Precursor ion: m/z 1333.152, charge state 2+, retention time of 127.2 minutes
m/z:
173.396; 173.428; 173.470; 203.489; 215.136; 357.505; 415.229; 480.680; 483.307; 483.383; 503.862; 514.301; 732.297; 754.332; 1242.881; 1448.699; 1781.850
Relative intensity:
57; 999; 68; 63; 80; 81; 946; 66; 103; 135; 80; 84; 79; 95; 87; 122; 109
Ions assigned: 415.229: y4, 514.301: y5 +V, 1448.699: y14, 1781.850: y17 +GYI, 754.332: b7-NH3, 215.136: a2
Assignment: ELIGDENIGYINYSGLGEDVVPGNK (prob. 60%); or something else (prob. 40%)
Neutral mass: 2664.289 Da

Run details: Experimental condition: material: cell lysate; treatment: vehicle (DMSO); time: 4 h. Digestion protease: trypsin. Instrument: Orbitrap Fusion.